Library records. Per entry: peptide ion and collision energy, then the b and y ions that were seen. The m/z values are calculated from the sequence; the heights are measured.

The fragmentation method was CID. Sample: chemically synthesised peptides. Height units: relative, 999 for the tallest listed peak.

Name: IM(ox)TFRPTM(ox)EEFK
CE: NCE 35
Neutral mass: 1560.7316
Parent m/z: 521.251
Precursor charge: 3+
M/Z	Abund	label
147.113	2	y1
212.116	7	y3²⁺
261.127	116	b2
294.181	190	y2
333.176	16	b5²⁺
350.155	2	y5²⁺
362.174	21	b3
381.702	2	b6²⁺
400.678	4	y6²⁺
423.224	13	y3
432.226	6	b7²⁺
449.205	9	y7²⁺
505.744	8	b8²⁺
527.255	17	y8²⁺
552.266	13	y4
570.265	39	b9²⁺
600.790	88	y9²⁺
634.786	124	b10²⁺
651.313	999	y10²⁺
665.344	17	b5
699.302	18	y5
708.320	20	b11²⁺
724.831	526	y11²⁺
762.397	1	b6
800.349	3	y6
863.444	3	b7
897.402	19	y7
1010.480	5	b8
1053.503	1	y8
1139.522	2	b9
1268.565	1	b10

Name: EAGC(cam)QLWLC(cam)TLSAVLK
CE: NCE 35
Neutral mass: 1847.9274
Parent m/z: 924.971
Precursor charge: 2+
M/Z	Abund	label
260.197	8	y2
359.265	50	y3
418.139	24	b4
430.302	64	y4
446.252	1	y8²⁺
517.334	180	y5
546.198	27	b5
595.834	4	y10²⁺
630.419	67	y6
652.376	14	y11²⁺
659.282	118	b6
716.405	31	y12²⁺
731.466	173	y7
796.420	64	y13²⁺
824.931	90	y14²⁺
845.361	185	b7
860.450	18	y15²⁺
891.497	731	y8
958.445	137	b8
1004.581	898	y9
1118.476	46	b9
1190.660	999	y10
1219.523	25	b10
1303.744	255	y11
1332.608	40	b11
1419.640	19	b12
1431.803	88	y12
1490.677	15	b13
1589.745	47	b14
1591.833	16	y13
1648.855	7	y14
1702.829	16	b15

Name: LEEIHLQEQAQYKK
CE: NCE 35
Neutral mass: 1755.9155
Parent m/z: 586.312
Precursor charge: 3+
M/Z	Abund	label
243.134	125	b2
275.208	7	y2
311.663	4	b5²⁺
319.187	4	y5²⁺
368.205	3	b6²⁺
372.177	40	b3
383.216	16	y6²⁺
432.235	8	b7²⁺
438.271	24	y3
447.738	10	y7²⁺
485.261	16	b4
496.756	17	b8²⁺
511.767	15	y8²⁺
560.785	23	b9²⁺
566.330	29	y4
568.309	79	y9²⁺
596.304	3	b10²⁺
622.320	29	b5
636.838	224	y10²⁺
637.367	224	y5
660.333	7	b11²⁺
693.380	124	y11²⁺
735.404	18	b6
741.865	10	b12²⁺
757.902	999	y12²⁺
765.425	30	y6
805.912	15	b13²⁺
822.423	371	y13²⁺
863.462	15	b7
894.468	17	y7
992.505	15	b8
1022.527	12	y8
1120.563	4	b9
1135.611	7	y9
1191.600	1	b10
1272.670	1	y10
1319.659	4	b11
1385.754	1	y11
1482.722	6	b12

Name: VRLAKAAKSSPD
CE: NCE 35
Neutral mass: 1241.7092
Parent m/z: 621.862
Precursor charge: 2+
M/Z	Abund	label
231.098	562	y2
256.177	58	b2
318.130	149	y3
355.737	8	b7²⁺
369.261	56	b3
402.217	4	y8²⁺
405.162	23	y4
419.785	429	b8²⁺
440.298	100	b4
463.301	146	b9²⁺
494.277	13	y10²⁺
506.817	999	b10²⁺
533.257	161	y5
555.343	446	b11²⁺
568.393	190	b5
572.328	22	y11²⁺
604.294	822	y6
639.430	136	b6
675.331	103	y7
710.467	288	b7
803.426	45	y8
838.562	643	b8
874.463	50	y9
925.594	153	b9
987.547	118	y10
1012.626	474	b10
1109.679	3	b11

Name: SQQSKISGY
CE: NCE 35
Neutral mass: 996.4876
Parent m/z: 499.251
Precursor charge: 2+
M/Z	Abund	label
182.081	452	y1
216.098	496	b2
239.103	198	y2
280.145	12	b5²⁺
284.160	63	y5²⁺
326.135	151	y3
344.156	206	b3
380.203	59	b7²⁺
391.706	96	y7²⁺
408.714	738	b8²⁺
431.188	88	b4
439.219	101	y4
455.735	101	y8²⁺
559.283	74	b5
567.314	118	y5
654.346	450	y6
672.367	221	b6
759.400	243	b7
782.404	999	y7
816.421	362	b8
910.463	6	y8

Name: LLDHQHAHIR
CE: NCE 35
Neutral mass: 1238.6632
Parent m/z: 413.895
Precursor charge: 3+
M/Z	Abund	label
175.119	18	y1
213.135	19	y3²⁺
227.175	60	b2
240.134	1	b4²⁺
248.653	45	y4²⁺
288.203	26	y2
304.164	1	b5²⁺
317.183	18	y5²⁺
342.202	30	b3
372.693	98	b6²⁺
381.212	26	y6²⁺
408.212	110	b7²⁺
425.262	75	y3
449.741	292	y7²⁺
476.741	15	b8²⁺
479.261	15	b4
496.299	54	y4
507.255	999	y8²⁺
533.283	9	b9²⁺
563.797	210	y9²⁺
607.320	6	b5
633.358	35	y5
744.379	15	b6
761.417	24	y6
815.416	3	b7
952.475	2	b8

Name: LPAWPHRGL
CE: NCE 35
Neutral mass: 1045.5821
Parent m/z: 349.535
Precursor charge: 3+
M/Z	Abund	label
132.102	75	y1
173.116	1	y3²⁺
189.123	1	y2
211.144	28	b2
241.645	5	y4²⁺
282.181	2	b3
290.172	40	y5²⁺
345.224	2	y3
383.211	45	y6²⁺
418.730	214	y7²⁺
429.740	3	b7²⁺
458.251	19	b8²⁺
467.256	999	y8²⁺
468.261	436	b4
482.283	8	y4
565.313	1	b5
579.336	95	y5
765.415	8	y6
836.453	1	y7